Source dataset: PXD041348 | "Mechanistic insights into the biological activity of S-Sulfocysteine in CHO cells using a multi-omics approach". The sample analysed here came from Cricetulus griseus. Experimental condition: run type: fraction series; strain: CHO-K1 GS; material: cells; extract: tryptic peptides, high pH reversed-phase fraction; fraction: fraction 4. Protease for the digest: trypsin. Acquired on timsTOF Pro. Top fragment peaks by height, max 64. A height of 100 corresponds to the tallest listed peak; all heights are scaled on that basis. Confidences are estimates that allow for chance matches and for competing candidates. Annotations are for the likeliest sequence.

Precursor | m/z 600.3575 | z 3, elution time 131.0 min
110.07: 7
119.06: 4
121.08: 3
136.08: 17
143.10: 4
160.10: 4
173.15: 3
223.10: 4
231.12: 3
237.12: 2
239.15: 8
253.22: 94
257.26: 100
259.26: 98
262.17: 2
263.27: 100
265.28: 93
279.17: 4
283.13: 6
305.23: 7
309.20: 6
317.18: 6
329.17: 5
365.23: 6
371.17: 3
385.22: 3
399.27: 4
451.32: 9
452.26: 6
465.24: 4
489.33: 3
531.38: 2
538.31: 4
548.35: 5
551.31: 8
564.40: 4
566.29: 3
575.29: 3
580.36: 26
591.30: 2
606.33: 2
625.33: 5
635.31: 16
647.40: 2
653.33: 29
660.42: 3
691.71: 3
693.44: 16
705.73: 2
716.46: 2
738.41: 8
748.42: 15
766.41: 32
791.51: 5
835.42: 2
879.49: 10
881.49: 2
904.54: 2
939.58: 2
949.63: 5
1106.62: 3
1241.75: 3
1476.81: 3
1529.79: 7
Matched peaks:
y1	451.32
b1	465.24
b2	566.29
y2	580.36
a3	625.33
b3-H2O	635.31
b3	653.33
y3	693.44
a4	738.41
b4	766.41
b5	879.49
b7	1106.62
Rank 1: [TMTpro]-C[Carbamidomethyl]TSLLQVIEK[TMTpro]
Match probability: 0.99
PTMs: a TMTpro tag on the N-terminus, carbamidomethylation on C1 and a TMTpro tag on K10 | Formula: C67[13C]14H141N15[15N]4O23S | Error: -0.7 ppm | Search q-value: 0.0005 | Neutral mass: 1798.051 Da